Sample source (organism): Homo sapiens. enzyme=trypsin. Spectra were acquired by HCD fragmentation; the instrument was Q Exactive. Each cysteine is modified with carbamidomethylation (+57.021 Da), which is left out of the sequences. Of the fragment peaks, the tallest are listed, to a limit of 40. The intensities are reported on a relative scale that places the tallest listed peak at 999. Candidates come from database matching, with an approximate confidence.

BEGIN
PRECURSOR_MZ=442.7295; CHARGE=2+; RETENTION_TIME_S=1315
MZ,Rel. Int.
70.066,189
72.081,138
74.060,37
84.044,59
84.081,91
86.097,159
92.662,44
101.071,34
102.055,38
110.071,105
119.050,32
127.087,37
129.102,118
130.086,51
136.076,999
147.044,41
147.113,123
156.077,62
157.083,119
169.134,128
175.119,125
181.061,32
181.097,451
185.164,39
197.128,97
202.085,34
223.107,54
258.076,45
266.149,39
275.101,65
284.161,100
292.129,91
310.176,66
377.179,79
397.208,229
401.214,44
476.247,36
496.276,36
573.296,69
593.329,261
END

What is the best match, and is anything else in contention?
YQPVSYK
Confidence: 99%
Other candidates: none

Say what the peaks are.
147.113 y(1) | 310.176 y(2) | 397.208 y(3) | 496.276 y(4) | 593.329 y(5) | 292.129 b(2) | 129.102 y(1)-H2O | 130.086 y(1)-NH3 | 275.101 b(2)-NH3 | 169.134 internal PV-CO | 197.128 internal PV | 266.149 internal PVS-H2O | 284.161 internal PVS | 70.066 imm. P | 72.081 imm. V | 84.044 imm. Q-NH3 | 84.081 imm. K-NH3 | 101.071 imm. Q | 136.076 imm. Y

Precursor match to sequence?
Since the calculated m/z is 442.7293, the error works out to +0.5 ppm.